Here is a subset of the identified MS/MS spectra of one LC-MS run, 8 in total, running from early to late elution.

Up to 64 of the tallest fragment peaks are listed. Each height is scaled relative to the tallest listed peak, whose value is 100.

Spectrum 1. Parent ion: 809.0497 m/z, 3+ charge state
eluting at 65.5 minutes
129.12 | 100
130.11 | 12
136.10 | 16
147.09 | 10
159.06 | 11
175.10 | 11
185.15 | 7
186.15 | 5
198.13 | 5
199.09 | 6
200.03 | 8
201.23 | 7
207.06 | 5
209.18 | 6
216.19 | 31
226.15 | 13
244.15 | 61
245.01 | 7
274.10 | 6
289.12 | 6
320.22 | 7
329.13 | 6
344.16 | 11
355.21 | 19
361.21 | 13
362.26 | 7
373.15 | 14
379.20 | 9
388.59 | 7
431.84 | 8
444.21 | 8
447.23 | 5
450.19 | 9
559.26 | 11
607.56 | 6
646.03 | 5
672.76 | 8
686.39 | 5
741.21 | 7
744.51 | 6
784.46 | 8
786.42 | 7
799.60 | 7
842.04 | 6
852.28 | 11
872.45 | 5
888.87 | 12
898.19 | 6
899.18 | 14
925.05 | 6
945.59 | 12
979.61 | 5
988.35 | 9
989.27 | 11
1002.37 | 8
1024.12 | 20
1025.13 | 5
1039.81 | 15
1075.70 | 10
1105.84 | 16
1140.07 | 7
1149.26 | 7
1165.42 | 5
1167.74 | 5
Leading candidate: SKYASGEFFDKYTDQVWEPK
Conf.: near certain, 99%
Mods: none
Calculated monoisotopic mass: 2424.1274 Da
Organism: Mycolicibacterium smegmatis
Measured neutral mass: 2424.127 Da
Assigned peaks:
129.12 | 100 y1-H2O
130.11 | 12 ?
136.10 | 16 Imm-Y
147.09 | 10 y1
159.06 | 11 Imm-W
175.10 | 11 ?
185.15 | 7 ?
186.15 | 5 ?
198.13 | 5 b2-H2O
199.09 | 6 b2-NH3
200.03 | 8 ?
201.23 | 7 ?
207.06 | 5 ?
209.18 | 6 ?
216.19 | 31 b2
226.15 | 13 y2-H2O
244.15 | 61 y2
245.01 | 7 ?
274.10 | 6 ?
289.12 | 6 ?
320.22 | 7 ?
329.13 | 6 ?
344.16 | 11 ?
355.21 | 19 y3-H2O
361.21 | 13 b3-H2O
362.26 | 7 ?
373.15 | 14 y3
379.20 | 9 b3
388.59 | 7 ?
431.84 | 8 ?
444.21 | 8 ?
447.23 | 5 ?
450.19 | 9 b4
559.26 | 11 y4
607.56 | 6 ?
646.03 | 5 ?
672.76 | 8 ?
686.39 | 5 ?
741.21 | 7 ?
744.51 | 6 ?
784.46 | 8 ?
786.42 | 7 y6
799.60 | 7 ?
842.04 | 6 ?
852.28 | 11 b8-H2O or y13++
872.45 | 5 ?
888.87 | 12 ?
898.19 | 6 ?
899.18 | 14 ?
925.05 | 6 b16-H2O++
945.59 | 12 ?
979.61 | 5 ?
988.35 | 9 y16++
989.27 | 11 ?
1002.37 | 8 y8
1024.12 | 20 y17++
1025.13 | 5 ?
1039.81 | 15 ?
1075.70 | 10 ?
1105.84 | 16 y18++
1140.07 | 7 b19++
1149.26 | 7 ?
1165.42 | 5 y9
1167.74 | 5 ?

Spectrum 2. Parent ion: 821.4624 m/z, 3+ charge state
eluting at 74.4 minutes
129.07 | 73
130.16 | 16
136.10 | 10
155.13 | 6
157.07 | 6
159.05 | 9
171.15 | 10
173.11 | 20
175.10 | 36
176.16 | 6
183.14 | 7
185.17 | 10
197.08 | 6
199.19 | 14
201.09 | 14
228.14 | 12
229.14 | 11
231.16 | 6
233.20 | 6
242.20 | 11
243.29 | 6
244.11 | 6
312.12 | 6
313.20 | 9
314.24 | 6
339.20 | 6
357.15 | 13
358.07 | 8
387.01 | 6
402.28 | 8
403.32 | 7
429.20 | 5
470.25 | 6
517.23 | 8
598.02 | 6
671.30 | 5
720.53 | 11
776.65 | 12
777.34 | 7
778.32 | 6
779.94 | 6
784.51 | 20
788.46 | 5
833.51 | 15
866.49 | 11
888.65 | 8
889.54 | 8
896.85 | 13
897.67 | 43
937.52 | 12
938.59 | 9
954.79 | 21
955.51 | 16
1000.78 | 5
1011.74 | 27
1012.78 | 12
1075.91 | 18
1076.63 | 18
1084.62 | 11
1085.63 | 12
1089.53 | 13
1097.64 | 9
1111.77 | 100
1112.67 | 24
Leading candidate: LKAELDQLIANRPVIAAEINDR
Conf.: very likely, 90%
Mods: none
Calculated monoisotopic mass: 2461.3653 Da
Organism: Mycolicibacterium smegmatis
Measured neutral mass: 2461.365 Da
Assigned peaks:
129.07 | 73 ?
130.16 | 16 ?
136.10 | 10 ?
155.13 | 6 ?
157.07 | 6 ?
159.05 | 9 ?
171.15 | 10 ?
173.11 | 20 ?
175.10 | 36 y1
176.16 | 6 ?
183.14 | 7 ?
185.17 | 10 ?
197.08 | 6 ?
199.19 | 14 ?
201.09 | 14 ?
228.14 | 12 ?
229.14 | 11 ?
231.16 | 6 ?
233.20 | 6 ?
242.20 | 11 b2
243.29 | 6 ?
244.11 | 6 ?
312.12 | 6 ?
313.20 | 9 b3
314.24 | 6 ?
339.20 | 6 ?
357.15 | 13 ?
358.07 | 8 ?
387.01 | 6 ?
402.28 | 8 ?
403.32 | 7 ?
429.20 | 5 ?
470.25 | 6 ?
517.23 | 8 y4
598.02 | 6 ?
671.30 | 5 ?
720.53 | 11 ?
776.65 | 12 y14++
777.34 | 7 ?
778.32 | 6 ?
779.94 | 6 ?
784.51 | 20 ?
788.46 | 5 y7
833.51 | 15 ?
866.49 | 11 ?
888.65 | 8 ?
889.54 | 8 ?
896.85 | 13 y16++
897.67 | 43 ?
937.52 | 12 ?
938.59 | 9 ?
954.79 | 21 y17++
955.51 | 16 ?
1000.78 | 5 ?
1011.74 | 27 ?
1012.78 | 12 ?
1075.91 | 18 y19++
1076.63 | 18 ?
1084.62 | 11 ?
1085.63 | 12 ?
1089.53 | 13 ?
1097.64 | 9 y10
1111.77 | 100 ?
1112.67 | 24 ?

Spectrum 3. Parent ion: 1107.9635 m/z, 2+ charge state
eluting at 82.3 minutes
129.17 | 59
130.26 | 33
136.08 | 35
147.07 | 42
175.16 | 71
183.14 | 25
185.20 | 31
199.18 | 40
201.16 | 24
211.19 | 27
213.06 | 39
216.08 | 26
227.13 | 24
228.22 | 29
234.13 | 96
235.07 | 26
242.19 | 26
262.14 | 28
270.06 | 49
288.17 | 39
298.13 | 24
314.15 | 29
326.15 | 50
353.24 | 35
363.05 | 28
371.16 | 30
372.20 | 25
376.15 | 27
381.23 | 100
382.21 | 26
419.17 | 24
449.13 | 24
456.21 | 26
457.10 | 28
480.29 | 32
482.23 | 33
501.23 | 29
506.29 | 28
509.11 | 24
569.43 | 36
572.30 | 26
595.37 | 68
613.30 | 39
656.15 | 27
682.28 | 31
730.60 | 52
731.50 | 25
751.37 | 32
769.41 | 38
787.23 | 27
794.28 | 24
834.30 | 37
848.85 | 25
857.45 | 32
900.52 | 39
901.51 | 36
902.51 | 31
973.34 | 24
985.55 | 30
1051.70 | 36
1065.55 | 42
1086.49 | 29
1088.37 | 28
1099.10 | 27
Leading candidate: LPDGTESSPEDDDFDDVFSK
Conf.: near certain, 99%
Mods: none
Calculated monoisotopic mass: 2213.9124 Da
Organism: Mycolicibacterium smegmatis
Measured neutral mass: 2213.912 Da
Assigned peaks:
129.17 | 59 y1-H2O
130.26 | 33 ?
136.08 | 35 ?
147.07 | 42 y1
175.16 | 71 ?
183.14 | 25 a2
185.20 | 31 ?
199.18 | 40 ?
201.16 | 24 ?
211.19 | 27 b2
213.06 | 39 ?
216.08 | 26 y2-H2O
227.13 | 24 ?
228.22 | 29 ?
234.13 | 96 y2
235.07 | 26 ?
242.19 | 26 ?
262.14 | 28 ?
270.06 | 49 ?
288.17 | 39 ?
298.13 | 24 a3
314.15 | 29 ?
326.15 | 50 b3
353.24 | 35 ?
363.05 | 28 ?
371.16 | 30 ?
372.20 | 25 ?
376.15 | 27 ?
381.23 | 100 y3
382.21 | 26 y3 13C
419.17 | 24 ?
449.13 | 24 ?
456.21 | 26 a5
457.10 | 28 ?
480.29 | 32 y4
482.23 | 33 ?
501.23 | 29 ?
506.29 | 28 ?
509.11 | 24 ?
569.43 | 36 ?
572.30 | 26 ?
595.37 | 68 y5
613.30 | 39 b6
656.15 | 27 ?
682.28 | 31 b7-H2O
730.60 | 52 ?
731.50 | 25 ?
751.37 | 32 ?
769.41 | 38 b8-H2O
787.23 | 27 b8
794.28 | 24 ?
834.30 | 37 ?
848.85 | 25 ?
857.45 | 32 y7
900.52 | 39 ?
901.51 | 36 ?
902.51 | 31 ?
973.34 | 24 ?
985.55 | 30 ?
1051.70 | 36 y19++
1065.55 | 42 ?
1086.49 | 29 ?
1088.37 | 28 ?
1099.10 | 27 precursor-H2O++

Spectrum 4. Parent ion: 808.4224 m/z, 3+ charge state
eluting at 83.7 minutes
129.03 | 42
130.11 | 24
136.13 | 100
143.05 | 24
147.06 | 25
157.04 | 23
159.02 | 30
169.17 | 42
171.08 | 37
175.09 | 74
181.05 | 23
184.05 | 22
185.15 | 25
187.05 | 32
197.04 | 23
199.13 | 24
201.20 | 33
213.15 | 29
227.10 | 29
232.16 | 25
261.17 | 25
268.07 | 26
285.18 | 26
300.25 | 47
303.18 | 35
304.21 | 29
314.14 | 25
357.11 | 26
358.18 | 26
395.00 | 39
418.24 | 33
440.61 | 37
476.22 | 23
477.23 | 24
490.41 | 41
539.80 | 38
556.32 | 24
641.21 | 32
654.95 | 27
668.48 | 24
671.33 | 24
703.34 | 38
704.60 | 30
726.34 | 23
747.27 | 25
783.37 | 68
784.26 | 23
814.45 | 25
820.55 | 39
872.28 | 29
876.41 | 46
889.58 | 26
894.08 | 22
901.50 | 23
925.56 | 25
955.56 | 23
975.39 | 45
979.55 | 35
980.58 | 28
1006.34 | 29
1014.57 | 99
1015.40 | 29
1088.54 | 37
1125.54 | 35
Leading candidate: RAGAALENPVVADALVEETVDAGR
Conf.: near certain, 99%
Mods: none
Calculated monoisotopic mass: 2422.2452 Da
Organism: Mycolicibacterium smegmatis
Measured neutral mass: 2422.245 Da
Assigned peaks:
129.03 | 42 a1
130.11 | 24 ?
136.13 | 100 ?
143.05 | 24 b3++
147.06 | 25 ?
157.04 | 23 y1-H2O
159.02 | 30 ?
169.17 | 42 ?
171.08 | 37 ?
175.09 | 74 y1
181.05 | 23 ?
184.05 | 22 ?
185.15 | 25 ?
187.05 | 32 ?
197.04 | 23 ?
199.13 | 24 ?
201.20 | 33 ?
213.15 | 29 ?
227.10 | 29 ?
232.16 | 25 y2
261.17 | 25 ?
268.07 | 26 b3-NH3
285.18 | 26 b3
300.25 | 47 ?
303.18 | 35 y3
304.21 | 29 ?
314.14 | 25 ?
357.11 | 26 ?
358.18 | 26 ?
395.00 | 39 ?
418.24 | 33 y4
440.61 | 37 ?
476.22 | 23 ?
477.23 | 24 ?
490.41 | 41 b10++
539.80 | 38 b11++
556.32 | 24 ?
641.21 | 32 ?
654.95 | 27 ?
668.48 | 24 b14++
671.33 | 24 ?
703.34 | 38 ?
704.60 | 30 ?
726.34 | 23 ?
747.27 | 25 y7
783.37 | 68 b8
784.26 | 23 b8 13C
814.45 | 25 ?
820.55 | 39 ?
872.28 | 29 ?
876.41 | 46 y8
889.58 | 26 ?
894.08 | 22 ?
901.50 | 23 ?
925.56 | 25 ?
955.56 | 23 ?
975.39 | 45 y9
979.55 | 35 b10
980.58 | 28 b10 13C
1006.34 | 29 ?
1014.57 | 99 ?
1015.40 | 29 ?
1088.54 | 37 y10
1125.54 | 35 b23++

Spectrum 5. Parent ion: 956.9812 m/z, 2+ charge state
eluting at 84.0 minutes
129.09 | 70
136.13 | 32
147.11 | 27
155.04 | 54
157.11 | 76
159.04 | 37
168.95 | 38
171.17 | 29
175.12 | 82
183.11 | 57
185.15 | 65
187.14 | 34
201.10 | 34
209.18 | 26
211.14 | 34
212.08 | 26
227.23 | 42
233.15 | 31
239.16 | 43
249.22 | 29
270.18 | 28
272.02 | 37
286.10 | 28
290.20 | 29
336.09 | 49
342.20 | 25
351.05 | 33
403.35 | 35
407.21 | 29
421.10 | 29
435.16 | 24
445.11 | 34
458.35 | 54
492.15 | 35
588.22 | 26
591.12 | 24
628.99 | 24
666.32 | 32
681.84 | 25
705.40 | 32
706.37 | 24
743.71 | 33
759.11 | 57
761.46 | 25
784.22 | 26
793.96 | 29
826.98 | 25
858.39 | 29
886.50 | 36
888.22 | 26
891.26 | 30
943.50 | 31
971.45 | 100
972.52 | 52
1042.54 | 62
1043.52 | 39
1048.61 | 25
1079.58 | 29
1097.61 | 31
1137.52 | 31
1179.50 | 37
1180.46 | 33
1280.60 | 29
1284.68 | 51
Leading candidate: LFTGDVTHAPDWDAVLR
Conf.: near certain, 99%
Mods: none
Calculated monoisotopic mass: 1911.9479 Da
Measured neutral mass: 1911.948 Da
Assigned peaks:
129.09 | 70 ?
136.13 | 32 ?
147.11 | 27 ?
155.04 | 54 ?
157.11 | 76 y1-H2O
159.04 | 37 Imm-W
168.95 | 38 ?
171.17 | 29 ?
175.12 | 82 y1
183.11 | 57 ?
185.15 | 65 ?
187.14 | 34 ?
201.10 | 34 ?
209.18 | 26 ?
211.14 | 34 ?
212.08 | 26 ?
227.23 | 42 ?
233.15 | 31 a2
239.16 | 43 ?
249.22 | 29 ?
270.18 | 28 y2-H2O
272.02 | 37 ?
286.10 | 28 ?
290.20 | 29 ?
336.09 | 49 ?
342.20 | 25 ?
351.05 | 33 ?
403.35 | 35 ?
407.21 | 29 ?
421.10 | 29 ?
435.16 | 24 ?
445.11 | 34 ?
458.35 | 54 y4
492.15 | 35 ?
588.22 | 26 ?
591.12 | 24 ?
628.99 | 24 ?
666.32 | 32 ?
681.84 | 25 ?
705.40 | 32 ?
706.37 | 24 ?
743.71 | 33 ?
759.11 | 57 ?
761.46 | 25 ?
784.22 | 26 ?
793.96 | 29 ?
826.98 | 25 y15++
858.39 | 29 ?
886.50 | 36 ?
888.22 | 26 ?
891.26 | 30 ?
943.50 | 31 ?
971.45 | 100 y8
972.52 | 52 y8 13C
1042.54 | 62 y9
1043.52 | 39 y9 13C
1048.61 | 25 ?
1079.58 | 29 ?
1097.61 | 31 ?
1137.52 | 31 ?
1179.50 | 37 y10
1180.46 | 33 y10 13C
1280.60 | 29 y11
1284.68 | 51 ?

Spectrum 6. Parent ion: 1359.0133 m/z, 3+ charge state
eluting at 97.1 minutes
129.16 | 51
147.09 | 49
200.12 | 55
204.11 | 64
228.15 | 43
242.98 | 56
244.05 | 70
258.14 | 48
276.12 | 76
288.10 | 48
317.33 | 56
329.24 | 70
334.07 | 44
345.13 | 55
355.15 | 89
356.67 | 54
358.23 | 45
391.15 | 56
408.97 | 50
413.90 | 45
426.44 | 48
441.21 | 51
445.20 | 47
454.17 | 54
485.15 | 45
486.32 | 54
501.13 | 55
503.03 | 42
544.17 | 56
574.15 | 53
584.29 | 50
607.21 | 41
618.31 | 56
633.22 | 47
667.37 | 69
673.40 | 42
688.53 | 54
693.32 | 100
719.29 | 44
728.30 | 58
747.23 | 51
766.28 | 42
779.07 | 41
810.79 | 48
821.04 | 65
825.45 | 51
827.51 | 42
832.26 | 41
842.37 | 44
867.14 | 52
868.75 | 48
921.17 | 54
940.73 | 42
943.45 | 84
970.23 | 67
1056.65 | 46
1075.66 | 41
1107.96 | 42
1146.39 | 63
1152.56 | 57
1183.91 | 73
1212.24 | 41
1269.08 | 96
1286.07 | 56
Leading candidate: LEGGEFQVVDVGSLNGTYVNREPVDSAVLANGDEVQIGK
Conf.: very likely, 90%
Mods: none
Calculated monoisotopic mass: 4074.0182 Da
Organism: Mycolicibacterium smegmatis
Measured neutral mass: 4074.018 Da
Assigned peaks:
129.16 | 51 ?
147.09 | 49 y1
200.12 | 55 ?
204.11 | 64 y2
228.15 | 43 ?
242.98 | 56 b2
244.05 | 70 ?
258.14 | 48 ?
276.12 | 76 ?
288.10 | 48 ?
317.33 | 56 y3
329.24 | 70 ?
334.07 | 44 ?
345.13 | 55 ?
355.15 | 89 ?
356.67 | 54 ?
358.23 | 45 ?
391.15 | 56 ?
408.97 | 50 ?
413.90 | 45 ?
426.44 | 48 ?
441.21 | 51 ?
445.20 | 47 y4
454.17 | 54 ?
485.15 | 45 ?
486.32 | 54 ?
501.13 | 55 ?
503.03 | 42 ?
544.17 | 56 y5
574.15 | 53 ?
584.29 | 50 ?
607.21 | 41 ?
618.31 | 56 ?
633.22 | 47 b6
667.37 | 69 ?
673.40 | 42 y6
688.53 | 54 ?
693.32 | 100 ?
719.29 | 44 ?
728.30 | 58 ?
747.23 | 51 ?
766.28 | 42 ?
779.07 | 41 ?
810.79 | 48 ?
821.04 | 65 ?
825.45 | 51 ?
827.51 | 42 ?
832.26 | 41 ?
842.37 | 44 ?
867.14 | 52 ?
868.75 | 48 ?
921.17 | 54 ?
940.73 | 42 ?
943.45 | 84 ?
970.23 | 67 ?
1056.65 | 46 ?
1075.66 | 41 ?
1107.96 | 42 ?
1146.39 | 63 ?
1152.56 | 57 ?
1183.91 | 73 ?
1212.24 | 41 ?
1269.08 | 96 ?
1286.07 | 56 ?

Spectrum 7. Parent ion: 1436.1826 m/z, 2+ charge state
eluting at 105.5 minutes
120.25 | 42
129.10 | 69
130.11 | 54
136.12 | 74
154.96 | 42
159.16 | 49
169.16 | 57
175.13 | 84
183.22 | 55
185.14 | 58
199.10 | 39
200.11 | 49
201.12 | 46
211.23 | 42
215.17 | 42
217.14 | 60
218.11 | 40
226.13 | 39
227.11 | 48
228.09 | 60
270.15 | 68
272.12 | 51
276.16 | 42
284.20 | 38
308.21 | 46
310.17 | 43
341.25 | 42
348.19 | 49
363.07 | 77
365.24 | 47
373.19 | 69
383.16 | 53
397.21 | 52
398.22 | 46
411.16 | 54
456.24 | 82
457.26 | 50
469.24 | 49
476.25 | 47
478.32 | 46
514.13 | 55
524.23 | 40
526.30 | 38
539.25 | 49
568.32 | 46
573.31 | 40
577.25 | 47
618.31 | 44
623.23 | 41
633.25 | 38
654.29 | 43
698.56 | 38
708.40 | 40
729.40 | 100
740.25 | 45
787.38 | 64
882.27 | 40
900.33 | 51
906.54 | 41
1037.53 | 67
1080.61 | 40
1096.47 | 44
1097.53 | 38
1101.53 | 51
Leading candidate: FC[Carbamidomethyl]DSYNLPLVFVVDTPGAM[Oxidation]PGVAEEK
Conf.: very likely, 90%
Mods: carbamidomethylation on C2 and oxidation on M19
Calculated monoisotopic mass: 2870.3507 Da
Organism: Mycolicibacterium smegmatis
Measured neutral mass: 2870.351 Da
Assigned peaks:
120.25 | 42 ?
129.10 | 69 y1-H2O
130.11 | 54 ?
136.12 | 74 Imm-Y
154.96 | 42 ?
159.16 | 49 ?
169.16 | 57 ?
175.13 | 84 ?
183.22 | 55 ?
185.14 | 58 ?
199.10 | 39 ?
200.11 | 49 ?
201.12 | 46 ?
211.23 | 42 ?
215.17 | 42 ?
217.14 | 60 ?
218.11 | 40 ?
226.13 | 39 ?
227.11 | 48 ?
228.09 | 60 ?
270.15 | 68 ?
272.12 | 51 ?
276.16 | 42 y2
284.20 | 38 ?
308.21 | 46 b2
310.17 | 43 ?
341.25 | 42 ?
348.19 | 49 ?
363.07 | 77 ?
365.24 | 47 ?
373.19 | 69 ?
383.16 | 53 ?
397.21 | 52 ?
398.22 | 46 ?
411.16 | 54 ?
456.24 | 82 ?
457.26 | 50 ?
469.24 | 49 ?
476.25 | 47 y4
478.32 | 46 ?
514.13 | 55 ?
524.23 | 40 ?
526.30 | 38 ?
539.25 | 49 ?
568.32 | 46 ?
573.31 | 40 ?
577.25 | 47 ?
618.31 | 44 ?
623.23 | 41 ?
633.25 | 38 ?
654.29 | 43 ?
698.56 | 38 ?
708.40 | 40 ?
729.40 | 100 y7
740.25 | 45 ?
787.38 | 64 b6
882.27 | 40 ?
900.33 | 51 b7
906.54 | 41 ?
1037.53 | 67 ?
1080.61 | 40 ?
1096.47 | 44 ?
1097.53 | 38 ?
1101.53 | 51 y11

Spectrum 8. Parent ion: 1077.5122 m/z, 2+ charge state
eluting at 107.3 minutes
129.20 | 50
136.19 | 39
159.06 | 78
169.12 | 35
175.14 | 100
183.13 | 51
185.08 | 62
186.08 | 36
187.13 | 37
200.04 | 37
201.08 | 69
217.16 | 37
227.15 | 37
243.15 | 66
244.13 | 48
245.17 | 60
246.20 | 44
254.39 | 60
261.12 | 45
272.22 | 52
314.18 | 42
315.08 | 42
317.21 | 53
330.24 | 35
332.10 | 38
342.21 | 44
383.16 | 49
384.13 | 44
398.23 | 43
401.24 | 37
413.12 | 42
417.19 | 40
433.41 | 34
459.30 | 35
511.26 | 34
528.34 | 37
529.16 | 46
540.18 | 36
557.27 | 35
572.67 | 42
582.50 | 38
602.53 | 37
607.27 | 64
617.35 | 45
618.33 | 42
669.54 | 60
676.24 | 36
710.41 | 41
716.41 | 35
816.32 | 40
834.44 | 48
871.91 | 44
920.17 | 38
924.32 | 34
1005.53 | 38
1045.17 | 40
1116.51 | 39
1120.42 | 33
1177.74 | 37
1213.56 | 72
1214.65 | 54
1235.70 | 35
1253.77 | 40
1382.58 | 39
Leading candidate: MLSLDNVFDSDELTAWAAR
Conf.: very likely, 90%
Mods: none
Calculated monoisotopic mass: 2153.0099 Da
Organism: Mycolicibacterium smegmatis
Measured neutral mass: 2153.010 Da
Assigned peaks:
129.20 | 50 ?
136.19 | 39 ?
159.06 | 78 Imm-W
169.12 | 35 ?
175.14 | 100 y1
183.13 | 51 ?
185.08 | 62 ?
186.08 | 36 ?
187.13 | 37 ?
200.04 | 37 ?
201.08 | 69 ?
217.16 | 37 a2
227.15 | 37 b2-H2O
243.15 | 66 ?
244.13 | 48 ?
245.17 | 60 b2
246.20 | 44 ?
254.39 | 60 ?
261.12 | 45 ?
272.22 | 52 ?
314.18 | 42 b3-H2O
315.08 | 42 ?
317.21 | 53 y3
330.24 | 35 ?
332.10 | 38 b3
342.21 | 44 ?
383.16 | 49 ?
384.13 | 44 ?
398.23 | 43 ?
401.24 | 37 ?
413.12 | 42 ?
417.19 | 40 ?
433.41 | 34 ?
459.30 | 35 ?
511.26 | 34 ?
528.34 | 37 ?
529.16 | 46 ?
540.18 | 36 ?
557.27 | 35 ?
572.67 | 42 ?
582.50 | 38 ?
602.53 | 37 ?
607.27 | 64 ?
617.35 | 45 ?
618.33 | 42 ?
669.54 | 60 ?
676.24 | 36 ?
710.41 | 41 ?
716.41 | 35 ?
816.32 | 40 ?
834.44 | 48 ?
871.91 | 44 ?
920.17 | 38 ?
924.32 | 34 ?
1005.53 | 38 ?
1045.17 | 40 ?
1116.51 | 39 ?
1120.42 | 33 ?
1177.74 | 37 ?
1213.56 | 72 ?
1214.65 | 54 ?
1235.70 | 35 ?
1253.77 | 40 ?
1382.58 | 39 ?

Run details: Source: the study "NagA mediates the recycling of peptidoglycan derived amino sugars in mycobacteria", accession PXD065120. The sample is from Mycolicibacterium smegmatis. Whole-cell proteomics of Mycobacterium smegmatis wild type and a nagA deletion mutant grown in 7H9 medium to mid-exponential phase. The study asks how loss of the GlcNAc-6-P deacetylase NagA changes cell wall related protein abundance. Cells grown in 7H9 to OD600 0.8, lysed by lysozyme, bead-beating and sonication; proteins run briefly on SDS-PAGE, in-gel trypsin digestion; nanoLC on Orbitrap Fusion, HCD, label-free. Conditions of this sample: material: whole cells; medium: Middlebrook 7H9; time: mid-exponential phase (OD600 0.8); genotype: nagA deletion mutant. The proteins underwent trypsin digestion. Spectra from Orbitrap Fusion. Fragment m/z values are accurate only to about 0.5.